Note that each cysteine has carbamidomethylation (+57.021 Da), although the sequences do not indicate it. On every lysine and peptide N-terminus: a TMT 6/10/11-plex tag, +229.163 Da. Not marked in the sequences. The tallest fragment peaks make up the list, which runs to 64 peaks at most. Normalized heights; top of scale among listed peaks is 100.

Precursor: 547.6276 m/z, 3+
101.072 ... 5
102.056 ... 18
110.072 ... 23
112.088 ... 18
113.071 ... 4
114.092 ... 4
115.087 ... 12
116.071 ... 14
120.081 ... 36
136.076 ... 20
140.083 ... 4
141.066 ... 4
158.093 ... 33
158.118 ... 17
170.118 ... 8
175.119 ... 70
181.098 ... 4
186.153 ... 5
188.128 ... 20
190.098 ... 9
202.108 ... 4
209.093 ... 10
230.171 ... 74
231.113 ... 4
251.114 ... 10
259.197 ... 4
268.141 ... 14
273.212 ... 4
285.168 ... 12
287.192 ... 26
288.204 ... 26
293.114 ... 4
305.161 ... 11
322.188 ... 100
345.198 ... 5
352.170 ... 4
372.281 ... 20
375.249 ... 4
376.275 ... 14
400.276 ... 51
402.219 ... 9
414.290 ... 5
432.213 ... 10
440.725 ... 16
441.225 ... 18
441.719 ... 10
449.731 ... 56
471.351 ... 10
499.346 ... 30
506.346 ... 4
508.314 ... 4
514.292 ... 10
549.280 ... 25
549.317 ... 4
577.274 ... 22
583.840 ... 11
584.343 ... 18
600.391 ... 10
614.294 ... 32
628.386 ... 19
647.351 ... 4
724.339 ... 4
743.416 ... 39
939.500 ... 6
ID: GLVEDQRYEFR (secure)
PTMs: only the fixed ones
Formula: C70[13C]4H114N19[15N]O22
Error: +5.4 ppm
Cleavages seen: 8 of 10
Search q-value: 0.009
Protein match: Titin (Ttn, A2ASS6)
Residues: 26455-26465
Measured neutral mass: 1639.861 Da
Peptide ends: one end was not made by the enzyme
Ion assignments:
101.072 ... 5 (Q immonium)
102.056 ... 18 (E immonium)
110.072 ... 23 (unassigned)
112.088 ... 18 (R-NH3 immonium)
113.071 ... 4 (unassigned)
114.092 ... 4 (unassigned)
115.087 ... 12 (unassigned)
116.071 ... 14 (unassigned)
120.081 ... 36 (F immonium)
136.076 ... 20 (Y immonium)
140.083 ... 4 (unassigned)
141.066 ... 4 (unassigned)
158.093 ... 33 (y1-NH3)
158.118 ... 17 (unassigned)
170.118 ... 8 (unassigned)
175.119 ... 70 (y1)
181.098 ... 4 (unassigned)
186.153 ... 5 (unassigned)
188.128 ... 20 (unassigned)
190.098 ... 9 (unassigned)
202.108 ... 4 (unassigned)
209.093 ... 10 (unassigned)
230.171 ... 74 (intact tag)
231.113 ... 4 (unassigned)
251.114 ... 10 (unassigned)
259.197 ... 4 (a1)
268.141 ... 14 (unassigned)
273.212 ... 4 (unassigned)
285.168 ... 12 (int QR)
287.192 ... 26 (b1)
288.204 ... 26 (unassigned)
293.114 ... 4 (int YE)
305.161 ... 11 (y2-NH3)
322.188 ... 100 (y2)
345.198 ... 5 (unassigned)
352.170 ... 4 (unassigned)
372.281 ... 20 (a2)
375.249 ... 4 (unassigned)
376.275 ... 14 (unassigned)
400.276 ... 51 (b2)
402.219 ... 9 (unassigned)
414.290 ... 5 (unassigned)
432.213 ... 10 (unassigned)
440.725 ... 16 (y6-H2O^2)
441.225 ... 18 (unassigned)
441.719 ... 10 (unassigned)
449.731 ... 56 (y6^2)
471.351 ... 10 (a3)
499.346 ... 30 (b3)
506.346 ... 4 (unassigned)
508.314 ... 4 (unassigned)
514.292 ... 10 (b7^2)
549.280 ... 25 (unassigned)
549.317 ... 4 (unassigned)
577.274 ... 22 (int QRYE)
583.840 ... 11 (unassigned)
584.343 ... 18 (unassigned)
600.391 ... 10 (a4)
614.294 ... 32 (y4)
628.386 ... 19 (b4)
647.351 ... 4 (unassigned)
724.339 ... 4 (unassigned)
743.416 ... 39 (b5)
939.500 ... 6 (unassigned)

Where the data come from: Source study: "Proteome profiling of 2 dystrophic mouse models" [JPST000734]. The sample derives from Mus musculus. Experimental condition: strain: C57BL/6 background; material: tibialis anterior muscle; health: mixed: healthy and Duchenne muscular dystrophy models; time: 80 weeks of age; multiplexed genotypes: wild type, mdx, mdx52 (3 mice each); fraction: IEF fraction 58. Protease: trypsin. Run on Q Exactive, fragmented with HCD.